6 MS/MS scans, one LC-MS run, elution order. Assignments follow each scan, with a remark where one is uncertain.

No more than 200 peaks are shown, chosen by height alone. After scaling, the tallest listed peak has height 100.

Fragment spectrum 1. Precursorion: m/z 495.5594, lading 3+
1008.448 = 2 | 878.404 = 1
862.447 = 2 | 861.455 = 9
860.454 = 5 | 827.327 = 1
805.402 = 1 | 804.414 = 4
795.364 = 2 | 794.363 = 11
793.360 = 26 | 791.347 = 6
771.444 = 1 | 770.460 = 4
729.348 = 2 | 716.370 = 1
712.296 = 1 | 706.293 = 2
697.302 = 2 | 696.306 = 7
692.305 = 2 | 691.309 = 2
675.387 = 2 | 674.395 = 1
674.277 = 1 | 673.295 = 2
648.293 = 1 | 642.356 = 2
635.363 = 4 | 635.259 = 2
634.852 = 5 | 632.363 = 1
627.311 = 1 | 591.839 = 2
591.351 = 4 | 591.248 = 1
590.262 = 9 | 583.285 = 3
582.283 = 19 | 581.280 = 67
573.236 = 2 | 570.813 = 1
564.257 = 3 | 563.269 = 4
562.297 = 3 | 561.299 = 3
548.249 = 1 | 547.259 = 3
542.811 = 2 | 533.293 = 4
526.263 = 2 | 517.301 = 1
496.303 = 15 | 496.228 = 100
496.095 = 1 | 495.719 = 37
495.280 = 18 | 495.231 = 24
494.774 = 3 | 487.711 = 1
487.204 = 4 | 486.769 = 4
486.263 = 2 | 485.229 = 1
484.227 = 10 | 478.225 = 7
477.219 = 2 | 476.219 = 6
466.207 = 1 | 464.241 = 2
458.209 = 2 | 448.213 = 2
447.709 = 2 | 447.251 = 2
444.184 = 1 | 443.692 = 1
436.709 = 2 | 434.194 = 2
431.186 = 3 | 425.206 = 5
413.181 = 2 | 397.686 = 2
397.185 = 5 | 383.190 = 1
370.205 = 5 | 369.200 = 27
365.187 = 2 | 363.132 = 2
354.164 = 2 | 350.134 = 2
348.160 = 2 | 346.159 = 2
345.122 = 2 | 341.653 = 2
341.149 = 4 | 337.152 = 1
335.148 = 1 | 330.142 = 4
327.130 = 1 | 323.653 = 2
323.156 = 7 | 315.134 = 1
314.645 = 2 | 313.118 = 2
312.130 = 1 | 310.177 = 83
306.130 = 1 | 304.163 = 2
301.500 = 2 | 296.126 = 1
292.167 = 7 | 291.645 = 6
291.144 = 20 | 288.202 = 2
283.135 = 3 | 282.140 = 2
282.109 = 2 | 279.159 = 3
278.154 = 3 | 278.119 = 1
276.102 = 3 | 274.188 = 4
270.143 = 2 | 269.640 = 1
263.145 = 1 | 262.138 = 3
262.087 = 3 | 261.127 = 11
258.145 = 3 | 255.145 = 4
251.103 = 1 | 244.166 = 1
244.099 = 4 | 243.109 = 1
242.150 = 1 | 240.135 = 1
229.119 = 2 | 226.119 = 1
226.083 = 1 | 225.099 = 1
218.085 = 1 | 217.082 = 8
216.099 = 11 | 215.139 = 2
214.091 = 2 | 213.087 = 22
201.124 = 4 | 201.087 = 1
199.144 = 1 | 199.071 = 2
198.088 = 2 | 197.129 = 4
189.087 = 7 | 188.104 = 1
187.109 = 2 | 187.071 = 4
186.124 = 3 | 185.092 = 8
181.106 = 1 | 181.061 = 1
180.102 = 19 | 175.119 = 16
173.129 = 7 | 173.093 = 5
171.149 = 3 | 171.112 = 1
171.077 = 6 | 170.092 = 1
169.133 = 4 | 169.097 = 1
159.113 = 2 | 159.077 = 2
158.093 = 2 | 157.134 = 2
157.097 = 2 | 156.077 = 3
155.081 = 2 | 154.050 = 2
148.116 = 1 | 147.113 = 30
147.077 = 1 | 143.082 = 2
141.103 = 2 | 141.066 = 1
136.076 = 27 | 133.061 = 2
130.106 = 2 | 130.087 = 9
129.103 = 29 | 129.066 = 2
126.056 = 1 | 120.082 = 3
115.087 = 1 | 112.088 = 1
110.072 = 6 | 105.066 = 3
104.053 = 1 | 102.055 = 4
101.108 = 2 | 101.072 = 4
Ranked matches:
1. LM(ox)SQNTPDPDGHR selected as M+1	confident, 99%
Order taken from the database: L1-M2, G11-H12
Fragment assignments: y(1) = 175.12, y(3) = 369.20, y(4) = 484.23, y(5) = 581.28, y(5)++ = 291.14, y(6) = 696.31, y(7) = 793.36, y(7)++ = 397.19, y(8)++ = 447.71, y(9) = 1008.45, b(2) = 261.13, b(3) = 348.16, b(4) = 476.22, b(5) = 590.26, b(6) = 691.31, y(1)-NH3 = 158.09, y(5)-H2O = 563.27, y(5)-NH3 = 564.26, y(5)-H2O++ = 282.14, b(2)-CH4SO = 197.13, b(4)-H2O = 458.21, b(5)-CH4SO = 526.26, b(5)-NH3 = 573.24, b(6)-CH4SO = 627.31, b(6)-H2O = 673.30, b(6)-NH3 = 674.28, internal SQN-H2O = 312.13, internal SQN = 330.14, internal M(ox)SQ-H2O = 345.12, internal M(ox)SQ = 363.13, immonium Q = 101.07, immonium M = 104.05, immonium H = 110.07, immonium R-NH3 = 112.09, y(5)++ isotope = 291.65, y(3) isotope = 370.21, y(7)++ isotope = 397.69, y(8)++ isotope = 448.21, b(4) isotope = 477.22, y(4) isotope = 485.23, y(5) isotope = 582.28, y(5) 2nd isotope = 583.29, y(7) isotope = 794.36, y(7) 2nd isotope = 795.36

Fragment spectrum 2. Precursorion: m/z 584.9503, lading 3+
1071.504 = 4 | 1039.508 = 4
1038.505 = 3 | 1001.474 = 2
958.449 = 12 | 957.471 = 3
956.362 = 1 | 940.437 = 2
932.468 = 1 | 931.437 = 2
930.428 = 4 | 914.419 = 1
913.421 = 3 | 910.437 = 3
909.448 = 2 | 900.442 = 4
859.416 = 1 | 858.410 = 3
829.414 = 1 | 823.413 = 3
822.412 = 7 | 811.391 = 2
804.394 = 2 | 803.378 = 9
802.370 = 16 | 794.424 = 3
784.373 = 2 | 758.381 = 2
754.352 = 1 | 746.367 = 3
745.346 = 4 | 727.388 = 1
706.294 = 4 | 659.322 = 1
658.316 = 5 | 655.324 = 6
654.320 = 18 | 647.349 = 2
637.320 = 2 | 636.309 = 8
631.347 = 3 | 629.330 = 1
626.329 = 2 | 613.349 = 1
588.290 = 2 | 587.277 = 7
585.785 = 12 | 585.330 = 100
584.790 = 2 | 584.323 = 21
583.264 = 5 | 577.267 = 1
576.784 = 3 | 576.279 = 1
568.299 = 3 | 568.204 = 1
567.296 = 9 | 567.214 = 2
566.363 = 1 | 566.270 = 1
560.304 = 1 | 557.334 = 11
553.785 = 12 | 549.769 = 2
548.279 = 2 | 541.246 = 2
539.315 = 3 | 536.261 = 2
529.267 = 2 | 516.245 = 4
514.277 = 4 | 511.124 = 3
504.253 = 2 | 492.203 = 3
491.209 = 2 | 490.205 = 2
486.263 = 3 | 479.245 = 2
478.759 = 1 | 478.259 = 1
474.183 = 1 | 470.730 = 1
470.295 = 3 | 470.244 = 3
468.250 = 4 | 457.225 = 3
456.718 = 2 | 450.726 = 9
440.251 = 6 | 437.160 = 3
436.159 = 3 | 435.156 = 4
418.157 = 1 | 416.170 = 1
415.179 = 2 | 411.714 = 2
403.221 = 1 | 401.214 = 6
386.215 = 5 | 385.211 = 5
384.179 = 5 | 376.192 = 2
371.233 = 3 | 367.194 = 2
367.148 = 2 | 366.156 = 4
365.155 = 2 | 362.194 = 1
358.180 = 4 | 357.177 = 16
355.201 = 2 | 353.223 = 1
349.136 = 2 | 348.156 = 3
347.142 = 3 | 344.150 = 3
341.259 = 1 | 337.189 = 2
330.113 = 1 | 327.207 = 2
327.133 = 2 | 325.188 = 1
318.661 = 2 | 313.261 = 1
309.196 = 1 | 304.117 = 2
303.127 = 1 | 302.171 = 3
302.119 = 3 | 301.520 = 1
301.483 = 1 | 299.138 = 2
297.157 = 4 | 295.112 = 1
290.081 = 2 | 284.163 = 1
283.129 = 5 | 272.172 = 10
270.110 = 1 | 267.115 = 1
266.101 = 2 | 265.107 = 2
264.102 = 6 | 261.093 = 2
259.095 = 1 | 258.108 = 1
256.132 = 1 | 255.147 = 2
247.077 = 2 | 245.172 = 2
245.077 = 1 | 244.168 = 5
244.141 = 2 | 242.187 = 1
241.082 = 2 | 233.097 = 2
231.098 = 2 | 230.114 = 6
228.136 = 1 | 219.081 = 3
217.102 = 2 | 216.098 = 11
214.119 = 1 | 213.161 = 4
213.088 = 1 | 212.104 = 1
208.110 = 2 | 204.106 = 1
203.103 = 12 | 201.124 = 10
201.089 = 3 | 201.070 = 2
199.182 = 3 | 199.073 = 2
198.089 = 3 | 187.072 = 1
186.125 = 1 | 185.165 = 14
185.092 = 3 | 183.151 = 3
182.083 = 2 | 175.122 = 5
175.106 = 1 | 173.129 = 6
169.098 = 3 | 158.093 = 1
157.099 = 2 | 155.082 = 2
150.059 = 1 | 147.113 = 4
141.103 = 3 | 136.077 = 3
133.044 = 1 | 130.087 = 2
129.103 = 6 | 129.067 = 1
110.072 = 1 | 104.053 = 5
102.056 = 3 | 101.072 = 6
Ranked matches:
1. RSPPESPAQGSAADEPR selected as M+1	confident, 99%
Order taken from the database: R1-S2, P3-E5
Fragment assignments: y(1) = 175.12, y(2) = 272.17, y(3) = 401.21, y(4) = 516.25, y(5) = 587.28, y(6) = 658.32, y(7) = 745.35, y(8) = 802.37, y(9) = 930.43, y(10) = 1001.47, y(11)++ = 549.77, b(2) = 244.14, b(5) = 567.30, b(6) = 654.32, b(7)++ = 376.19, b(8) = 822.41, b(8)++ = 411.71, b(10)++ = 504.25, y(1)-NH3 = 158.09, y(2)-NH3 = 255.15, y(9)-H2O++ = 456.72, y(11)-NH3++ = 541.25, b(6)-H2O = 636.31, b(6)-H2O++ = 318.66, b(8)-H2O = 804.39, b(9)-H2O = 932.47, a(6) = 626.33, internal GSA-H2O = 198.09, internal SAA-H2O = 212.10, internal GSA = 216.10, internal SAA = 230.11, internal SPA = 256.13, internal AAD = 258.11, internal PAQ = 297.16, immonium Q = 101.07, immonium E = 102.06, internal GSA isotope = 217.10, b(5) isotope = 568.30, b(6) isotope = 655.32, y(6) isotope = 659.32, y(8) isotope = 803.38, b(8) isotope = 823.41, y(9) isotope = 931.44

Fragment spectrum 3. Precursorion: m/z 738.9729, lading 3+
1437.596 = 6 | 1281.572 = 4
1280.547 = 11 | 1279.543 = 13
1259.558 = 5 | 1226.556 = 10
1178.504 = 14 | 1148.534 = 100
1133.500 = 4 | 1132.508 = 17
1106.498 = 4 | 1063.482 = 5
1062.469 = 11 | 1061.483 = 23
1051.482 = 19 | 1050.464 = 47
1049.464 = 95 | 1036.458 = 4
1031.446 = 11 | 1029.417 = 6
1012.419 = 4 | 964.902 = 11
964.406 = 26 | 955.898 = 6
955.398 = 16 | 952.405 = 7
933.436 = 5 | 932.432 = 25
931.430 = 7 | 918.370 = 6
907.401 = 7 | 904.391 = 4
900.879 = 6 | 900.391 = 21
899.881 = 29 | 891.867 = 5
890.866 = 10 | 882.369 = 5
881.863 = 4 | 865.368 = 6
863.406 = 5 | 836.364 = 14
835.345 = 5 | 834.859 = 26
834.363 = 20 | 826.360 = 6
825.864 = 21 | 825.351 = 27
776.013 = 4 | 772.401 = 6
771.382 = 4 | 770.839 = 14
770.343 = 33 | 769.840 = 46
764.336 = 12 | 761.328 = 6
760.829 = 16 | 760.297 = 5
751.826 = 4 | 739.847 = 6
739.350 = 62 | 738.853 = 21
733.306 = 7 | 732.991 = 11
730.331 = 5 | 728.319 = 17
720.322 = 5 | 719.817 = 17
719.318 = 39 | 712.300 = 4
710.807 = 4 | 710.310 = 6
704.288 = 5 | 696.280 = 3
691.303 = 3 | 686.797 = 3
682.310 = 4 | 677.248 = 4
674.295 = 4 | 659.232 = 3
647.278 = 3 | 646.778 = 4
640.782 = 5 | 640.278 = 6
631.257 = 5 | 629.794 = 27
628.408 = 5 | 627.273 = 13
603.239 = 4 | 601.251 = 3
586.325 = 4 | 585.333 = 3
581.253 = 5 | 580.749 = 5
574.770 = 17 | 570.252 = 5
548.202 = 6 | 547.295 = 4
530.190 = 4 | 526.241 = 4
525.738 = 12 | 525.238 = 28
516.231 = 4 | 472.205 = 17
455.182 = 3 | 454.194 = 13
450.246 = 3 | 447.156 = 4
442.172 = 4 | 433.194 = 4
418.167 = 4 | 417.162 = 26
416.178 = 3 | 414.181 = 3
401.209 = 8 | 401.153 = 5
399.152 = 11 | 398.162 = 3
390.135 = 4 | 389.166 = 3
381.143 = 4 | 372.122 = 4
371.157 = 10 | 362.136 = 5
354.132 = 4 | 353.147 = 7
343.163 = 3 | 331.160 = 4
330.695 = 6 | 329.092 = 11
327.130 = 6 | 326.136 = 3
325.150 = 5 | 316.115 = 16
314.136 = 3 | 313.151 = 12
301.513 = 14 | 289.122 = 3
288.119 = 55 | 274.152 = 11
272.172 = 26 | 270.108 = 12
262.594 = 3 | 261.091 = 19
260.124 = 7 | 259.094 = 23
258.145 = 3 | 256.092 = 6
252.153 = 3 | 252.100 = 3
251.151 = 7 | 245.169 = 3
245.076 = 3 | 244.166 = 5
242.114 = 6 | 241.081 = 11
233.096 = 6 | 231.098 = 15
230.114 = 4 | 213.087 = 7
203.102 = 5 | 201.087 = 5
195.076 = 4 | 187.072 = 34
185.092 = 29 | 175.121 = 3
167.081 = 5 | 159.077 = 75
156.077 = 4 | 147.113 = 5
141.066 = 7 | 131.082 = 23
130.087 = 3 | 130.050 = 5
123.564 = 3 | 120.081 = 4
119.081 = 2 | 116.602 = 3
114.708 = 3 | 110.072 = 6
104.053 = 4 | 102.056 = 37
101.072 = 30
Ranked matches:
1. TGEEMETGTTEPSHTGH(cam)EDL	possible, 60%
2. TGEEMETGTTEPSHTGHE(cam)DL	unlikely, 10%
Fragment assignments, taking the likeliest candidate: y(4) = 570.25, y(5) = 627.27, y(5)++ = 314.14, y(6) = 728.32, y(7) = 865.37, y(7)++ = 433.19, y(8) = 952.41, y(9) = 1049.46, y(9)++ = 525.24, y(10) = 1178.50, y(11) = 1279.54, y(11)++ = 640.28, y(13)++ = 719.32, y(14)++ = 769.84, y(15)++ = 834.36, y(16)++ = 899.88, y(17)++ = 964.41, b(2) = 159.08, b(3) = 288.12, b(4) = 417.16, b(5) = 548.20, b(6) = 677.25, y(6)-H2O = 710.31, y(9)-H2O = 1031.45, y(9)-H2O++ = 516.23, y(10)-H2O++ = 580.75, y(14)-H2O++ = 760.83, y(15)-H2O++ = 825.35, y(16)-H2O++ = 890.87, y(17)-H2O++ = 955.40, b(2)-H2O = 141.07, b(3)-H2O = 270.11, b(4)-H2O = 399.15, b(5)-H2O = 530.19, b(6)-H2O = 659.23, a(2) = 131.08, a(3) = 260.12, a(4) = 389.17, parent-NH3+++ = 733.31, internal PS-H2O = 167.08, internal PS = 185.09, internal GE = 187.07, internal TT = 203.10, internal ET-H2O = 213.09, internal ET = 231.10, internal EM-CO = 233.10, internal EE-H2O = 241.08, internal ED = 245.08, internal EE = 259.09, internal EM = 261.09, internal GEE = 316.12, internal MET = 362.14, internal EEM-H2O = 372.12, internal EEM = 390.14, internal GEEM = 447.16, immonium E = 102.06, immonium M = 104.05, immonium H = 110.07, b(3) isotope = 289.12, b(4) isotope = 418.17, y(9)++ isotope = 525.74, y(9)++ 2nd isotope = 526.24, y(10)-H2O++ isotope = 581.25, y(11)++ isotope = 640.78, y(13)++ isotope = 719.82, y(13)++ 2nd isotope = 720.32, y(14)-H2O++ isotope = 761.33, y(14)++ isotope = 770.34, y(14)++ 2nd isotope = 770.84, y(15)++ isotope = 834.86, y(16)++ isotope = 900.39, y(17)-H2O++ isotope = 955.90, y(17)++ isotope = 964.90, y(9) isotope = 1050.46, y(11) isotope = 1280.55

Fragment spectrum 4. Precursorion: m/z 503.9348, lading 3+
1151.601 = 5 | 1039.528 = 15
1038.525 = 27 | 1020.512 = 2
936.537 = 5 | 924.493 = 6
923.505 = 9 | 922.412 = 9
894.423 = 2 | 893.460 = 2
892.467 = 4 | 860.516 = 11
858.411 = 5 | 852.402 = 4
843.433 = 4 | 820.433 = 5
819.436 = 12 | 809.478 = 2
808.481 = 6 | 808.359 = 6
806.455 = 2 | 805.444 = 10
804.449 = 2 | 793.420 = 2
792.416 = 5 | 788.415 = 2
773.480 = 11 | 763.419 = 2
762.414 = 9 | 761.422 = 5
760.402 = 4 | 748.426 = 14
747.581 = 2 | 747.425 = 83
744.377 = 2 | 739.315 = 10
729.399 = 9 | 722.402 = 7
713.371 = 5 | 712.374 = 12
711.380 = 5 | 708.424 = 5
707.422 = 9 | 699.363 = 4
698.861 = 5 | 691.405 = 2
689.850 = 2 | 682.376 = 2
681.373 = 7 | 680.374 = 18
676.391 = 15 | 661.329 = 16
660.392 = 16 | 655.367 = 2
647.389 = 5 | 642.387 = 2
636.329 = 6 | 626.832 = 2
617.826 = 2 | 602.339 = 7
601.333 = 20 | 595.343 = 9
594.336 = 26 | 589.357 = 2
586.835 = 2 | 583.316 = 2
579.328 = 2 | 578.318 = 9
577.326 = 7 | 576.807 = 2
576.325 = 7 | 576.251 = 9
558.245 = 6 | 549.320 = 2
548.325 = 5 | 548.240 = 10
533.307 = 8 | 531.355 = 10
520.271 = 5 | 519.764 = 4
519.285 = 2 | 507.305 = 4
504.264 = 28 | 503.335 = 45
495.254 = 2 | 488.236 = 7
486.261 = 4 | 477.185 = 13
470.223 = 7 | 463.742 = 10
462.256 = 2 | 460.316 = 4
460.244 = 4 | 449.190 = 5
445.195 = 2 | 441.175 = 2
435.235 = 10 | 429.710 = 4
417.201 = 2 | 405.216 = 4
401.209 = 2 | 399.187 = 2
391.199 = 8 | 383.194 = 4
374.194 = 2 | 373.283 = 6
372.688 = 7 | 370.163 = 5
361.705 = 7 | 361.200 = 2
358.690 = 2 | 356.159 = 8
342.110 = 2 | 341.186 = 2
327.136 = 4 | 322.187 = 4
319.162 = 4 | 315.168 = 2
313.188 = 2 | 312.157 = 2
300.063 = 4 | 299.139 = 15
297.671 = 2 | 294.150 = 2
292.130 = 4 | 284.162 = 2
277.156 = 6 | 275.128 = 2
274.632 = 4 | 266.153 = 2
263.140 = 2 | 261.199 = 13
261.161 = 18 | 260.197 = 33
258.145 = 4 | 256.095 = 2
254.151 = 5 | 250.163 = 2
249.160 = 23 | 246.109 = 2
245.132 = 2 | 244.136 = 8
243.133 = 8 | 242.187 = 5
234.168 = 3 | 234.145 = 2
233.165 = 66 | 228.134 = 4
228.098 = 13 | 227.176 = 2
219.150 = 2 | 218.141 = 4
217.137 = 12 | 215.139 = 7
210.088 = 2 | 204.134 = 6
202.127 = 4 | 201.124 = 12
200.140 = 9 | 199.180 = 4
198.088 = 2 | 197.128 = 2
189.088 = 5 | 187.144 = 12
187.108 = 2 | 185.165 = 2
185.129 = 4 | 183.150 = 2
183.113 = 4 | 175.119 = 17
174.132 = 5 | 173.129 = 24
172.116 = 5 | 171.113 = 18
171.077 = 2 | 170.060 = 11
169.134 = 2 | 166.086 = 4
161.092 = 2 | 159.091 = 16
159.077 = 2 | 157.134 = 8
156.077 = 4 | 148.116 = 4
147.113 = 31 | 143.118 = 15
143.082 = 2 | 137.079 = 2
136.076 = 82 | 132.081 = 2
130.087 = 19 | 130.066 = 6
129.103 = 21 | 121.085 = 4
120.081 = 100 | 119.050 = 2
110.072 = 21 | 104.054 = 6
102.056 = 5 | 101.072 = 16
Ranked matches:
1. IGSTIDDTISK(cam)FR	likely, 75%
Fragment assignments: y(1) = 175.12, y(2) = 322.19, y(3) = 507.31, y(3)++ = 254.15, y(4) = 594.34, y(4)++ = 297.67, y(5) = 707.42, y(6) = 808.48, y(7) = 923.51, y(7)++ = 462.26, y(8) = 1038.53, y(8)++ = 519.76, y(9) = 1151.60, y(10)++ = 626.83, y(12)++ = 698.86, b(2) = 171.11, b(3) = 258.15, y(4)-H2O = 576.33, y(8)-H2O = 1020.51, y(10)-H2O++ = 617.83, y(12)-H2O++ = 689.85, b(4)-H2O = 341.19, a(2) = 143.12, internal GST-H2O = 228.10, internal GST = 246.11, internal STID = 417.20, internal TIDD = 445.20, internal ISK(cam)F = 533.31, immonium F = 120.08, immonium F isotope = 121.09, b(2) isotope = 172.12, y(4) isotope = 595.34, y(12)++ isotope = 699.36, y(5) isotope = 708.42, y(6) isotope = 809.48, y(8) isotope = 1039.53

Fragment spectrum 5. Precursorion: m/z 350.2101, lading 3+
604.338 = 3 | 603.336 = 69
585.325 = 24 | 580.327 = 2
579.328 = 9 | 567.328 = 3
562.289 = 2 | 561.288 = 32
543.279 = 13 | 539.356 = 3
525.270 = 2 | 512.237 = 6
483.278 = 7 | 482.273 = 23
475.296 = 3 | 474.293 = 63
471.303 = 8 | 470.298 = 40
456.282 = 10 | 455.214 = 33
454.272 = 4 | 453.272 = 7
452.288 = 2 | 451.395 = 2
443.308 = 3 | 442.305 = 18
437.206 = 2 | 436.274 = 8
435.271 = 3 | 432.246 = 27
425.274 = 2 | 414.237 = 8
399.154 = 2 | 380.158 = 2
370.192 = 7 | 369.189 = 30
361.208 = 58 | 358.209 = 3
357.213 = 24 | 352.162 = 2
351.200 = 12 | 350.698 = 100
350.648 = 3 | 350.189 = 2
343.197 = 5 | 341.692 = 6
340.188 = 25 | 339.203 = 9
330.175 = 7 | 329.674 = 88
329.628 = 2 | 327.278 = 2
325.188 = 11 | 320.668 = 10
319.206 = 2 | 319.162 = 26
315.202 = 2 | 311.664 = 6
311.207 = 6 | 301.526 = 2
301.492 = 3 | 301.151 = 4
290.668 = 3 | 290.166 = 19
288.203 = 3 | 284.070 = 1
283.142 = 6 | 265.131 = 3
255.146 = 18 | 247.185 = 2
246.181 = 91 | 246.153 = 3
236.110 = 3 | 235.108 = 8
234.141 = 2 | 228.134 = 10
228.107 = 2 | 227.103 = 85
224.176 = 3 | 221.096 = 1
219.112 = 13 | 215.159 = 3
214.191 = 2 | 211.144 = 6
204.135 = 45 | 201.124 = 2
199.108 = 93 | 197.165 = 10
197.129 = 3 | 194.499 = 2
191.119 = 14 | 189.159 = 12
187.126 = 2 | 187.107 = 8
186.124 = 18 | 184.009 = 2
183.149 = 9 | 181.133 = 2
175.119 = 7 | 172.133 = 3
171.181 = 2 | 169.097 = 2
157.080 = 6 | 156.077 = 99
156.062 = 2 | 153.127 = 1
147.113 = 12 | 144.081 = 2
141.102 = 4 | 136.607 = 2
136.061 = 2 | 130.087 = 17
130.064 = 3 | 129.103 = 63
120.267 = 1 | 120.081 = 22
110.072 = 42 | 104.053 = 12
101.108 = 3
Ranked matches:
1. KLDLPLNVH	confident, 99%
Error: +0.8 ppm
Order taken from the database: K1-D3
Fragment assignments: y(1) = 156.08, y(2) = 255.15, y(3) = 369.19, y(4) = 482.27, y(5) = 579.33, y(5)++ = 290.17, b(3) = 357.21, b(4) = 470.30, y(3)-NH3 = 352.16, b(2)-H2O = 224.18, b(3)-H2O = 339.20, b(3)-NH3 = 340.19, b(4)-H2O = 452.29, b(4)-NH3 = 453.27, a(1) = 101.11, a(2) = 214.19, a(4) = 442.31, internal PLN = 325.19, immonium H = 110.07, y(1) isotope = 157.08, y(5)++ isotope = 290.67, y(3) isotope = 370.19, a(4) isotope = 443.31, b(4)-NH3 isotope = 454.27, b(4) isotope = 471.30, y(4) isotope = 483.28, y(5) isotope = 580.33

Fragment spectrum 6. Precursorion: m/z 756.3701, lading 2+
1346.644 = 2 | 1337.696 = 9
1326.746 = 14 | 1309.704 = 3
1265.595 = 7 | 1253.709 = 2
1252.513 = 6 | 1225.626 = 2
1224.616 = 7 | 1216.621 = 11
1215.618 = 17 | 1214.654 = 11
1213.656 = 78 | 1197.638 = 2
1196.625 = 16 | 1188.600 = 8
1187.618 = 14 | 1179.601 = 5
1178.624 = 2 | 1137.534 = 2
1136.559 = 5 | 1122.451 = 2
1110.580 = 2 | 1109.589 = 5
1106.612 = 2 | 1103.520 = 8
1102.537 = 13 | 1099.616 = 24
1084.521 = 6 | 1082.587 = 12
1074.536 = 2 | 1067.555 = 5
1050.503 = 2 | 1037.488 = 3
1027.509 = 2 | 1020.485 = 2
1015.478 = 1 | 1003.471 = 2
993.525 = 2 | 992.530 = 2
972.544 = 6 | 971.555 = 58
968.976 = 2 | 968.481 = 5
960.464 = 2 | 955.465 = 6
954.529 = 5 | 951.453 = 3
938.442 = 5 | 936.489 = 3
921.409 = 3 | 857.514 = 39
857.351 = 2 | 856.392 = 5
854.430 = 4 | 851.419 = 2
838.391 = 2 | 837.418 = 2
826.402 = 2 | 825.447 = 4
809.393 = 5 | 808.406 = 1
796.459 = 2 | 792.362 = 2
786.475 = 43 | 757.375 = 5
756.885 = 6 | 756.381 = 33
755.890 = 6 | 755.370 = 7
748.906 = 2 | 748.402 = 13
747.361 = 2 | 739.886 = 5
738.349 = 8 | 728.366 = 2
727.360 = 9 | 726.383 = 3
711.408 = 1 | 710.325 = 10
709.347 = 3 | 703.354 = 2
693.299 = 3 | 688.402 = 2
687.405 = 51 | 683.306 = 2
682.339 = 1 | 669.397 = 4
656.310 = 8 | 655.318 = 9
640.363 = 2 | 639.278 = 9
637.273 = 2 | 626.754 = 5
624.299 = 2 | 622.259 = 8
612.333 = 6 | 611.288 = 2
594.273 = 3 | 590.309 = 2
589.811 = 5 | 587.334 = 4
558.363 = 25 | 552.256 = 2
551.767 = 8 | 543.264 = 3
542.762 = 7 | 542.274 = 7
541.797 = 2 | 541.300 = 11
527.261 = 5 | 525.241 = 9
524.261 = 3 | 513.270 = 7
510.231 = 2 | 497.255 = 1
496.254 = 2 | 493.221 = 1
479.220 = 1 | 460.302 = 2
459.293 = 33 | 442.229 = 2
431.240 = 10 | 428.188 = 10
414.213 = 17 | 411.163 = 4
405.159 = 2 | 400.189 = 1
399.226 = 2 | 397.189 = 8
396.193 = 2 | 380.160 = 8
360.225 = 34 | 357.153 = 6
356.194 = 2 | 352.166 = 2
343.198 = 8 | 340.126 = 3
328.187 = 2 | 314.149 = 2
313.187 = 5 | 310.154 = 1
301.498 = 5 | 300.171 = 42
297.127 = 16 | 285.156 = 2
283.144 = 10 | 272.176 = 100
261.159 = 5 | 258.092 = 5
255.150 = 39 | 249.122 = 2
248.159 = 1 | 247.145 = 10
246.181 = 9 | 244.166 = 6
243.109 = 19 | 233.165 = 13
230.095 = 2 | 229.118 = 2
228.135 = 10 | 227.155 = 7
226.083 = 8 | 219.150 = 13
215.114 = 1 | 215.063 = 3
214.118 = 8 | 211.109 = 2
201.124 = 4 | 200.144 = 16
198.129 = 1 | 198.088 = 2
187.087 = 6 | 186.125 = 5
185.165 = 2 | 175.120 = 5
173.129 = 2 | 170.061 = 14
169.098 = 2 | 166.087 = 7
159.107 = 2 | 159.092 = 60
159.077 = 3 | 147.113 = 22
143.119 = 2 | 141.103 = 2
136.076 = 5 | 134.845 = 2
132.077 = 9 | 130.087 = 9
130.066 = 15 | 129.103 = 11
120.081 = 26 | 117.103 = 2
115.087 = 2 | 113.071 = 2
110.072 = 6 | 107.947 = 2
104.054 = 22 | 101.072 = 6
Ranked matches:
1. VFEGNRPTNSIMF	likely, 65%
Fragment assignments: y(1) = 166.09, y(2) = 297.13, y(5) = 611.29, y(7) = 809.39, y(10) = 1136.56, y(11) = 1265.60, b(2) = 247.15, b(6) = 703.35, b(10) = 1102.54, b(10)++ = 551.77, b(11) = 1215.62, b(12) = 1346.64, y(5)-NH3 = 594.27, y(7)-NH3 = 792.36, y(11)-H2O++ = 624.30, b(8)-H2O++ = 442.23, b(10)-H2O = 1084.52, b(10)-H2O++ = 542.76, a(2) = 219.15, a(10) = 1074.54, a(11) = 1187.62, parent-H2O++ = 747.36, immonium M = 104.05, immonium F = 120.08, b(10)-H2O++ isotope = 543.26, b(11) isotope = 1216.62

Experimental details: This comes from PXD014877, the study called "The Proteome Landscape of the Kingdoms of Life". Experimental condition: organism: Gallus gallus; fraction: high-pH fraction 7. The protease here was trypsin. The instrument was Q Exactive, and the fragmentation method was HCD.